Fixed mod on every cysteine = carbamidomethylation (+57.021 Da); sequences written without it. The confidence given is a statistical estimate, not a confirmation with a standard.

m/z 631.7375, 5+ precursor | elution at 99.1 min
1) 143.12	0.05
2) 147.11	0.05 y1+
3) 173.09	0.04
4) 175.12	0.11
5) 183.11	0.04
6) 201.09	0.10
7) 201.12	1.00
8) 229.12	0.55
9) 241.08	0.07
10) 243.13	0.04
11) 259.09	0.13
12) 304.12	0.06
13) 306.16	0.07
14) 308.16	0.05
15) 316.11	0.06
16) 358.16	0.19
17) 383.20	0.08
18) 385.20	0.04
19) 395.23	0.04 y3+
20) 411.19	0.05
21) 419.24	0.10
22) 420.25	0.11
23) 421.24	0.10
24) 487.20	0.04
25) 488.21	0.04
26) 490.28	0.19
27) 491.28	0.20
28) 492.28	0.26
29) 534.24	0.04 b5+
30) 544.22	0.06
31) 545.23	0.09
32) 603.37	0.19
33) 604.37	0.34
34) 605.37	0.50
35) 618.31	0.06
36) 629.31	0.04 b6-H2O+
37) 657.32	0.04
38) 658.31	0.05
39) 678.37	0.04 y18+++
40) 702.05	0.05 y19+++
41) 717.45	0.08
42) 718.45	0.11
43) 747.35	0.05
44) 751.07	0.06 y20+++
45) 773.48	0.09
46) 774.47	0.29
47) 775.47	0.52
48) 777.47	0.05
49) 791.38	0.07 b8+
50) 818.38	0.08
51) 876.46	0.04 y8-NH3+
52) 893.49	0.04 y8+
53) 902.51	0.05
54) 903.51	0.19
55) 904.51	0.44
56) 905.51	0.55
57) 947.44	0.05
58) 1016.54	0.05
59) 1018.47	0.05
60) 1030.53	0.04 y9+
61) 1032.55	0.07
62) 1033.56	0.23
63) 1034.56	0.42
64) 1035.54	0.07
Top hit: FPAMSLSGLFANAVLRAQHLHQLAADTFK (highly likely, 90%)
Share of listed intensity explained: 6%
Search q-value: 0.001
Observed mass: 3153.651 Da
Probable co-eluting peptide: DLEEGILALMR, 2+, precursor 630.34. Ions: 175.12 is y1+, 229.12 is b2+, 306.16 is y2+, 358.16 is b3+, 419.24 is y3+, 487.20 is b4+, 490.28 is y4+, 603.37 is y5+, 902.51 is y8+

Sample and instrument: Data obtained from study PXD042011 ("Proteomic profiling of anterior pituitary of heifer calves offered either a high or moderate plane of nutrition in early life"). The origin of the sample is Bos taurus. Sample conditions: material: anterior pituitary; treatment: high plane of nutrition; time: 21 weeks of age. Digest: trypsin. Instrument used: Q Exactive HF. Fragmentation used: HCD.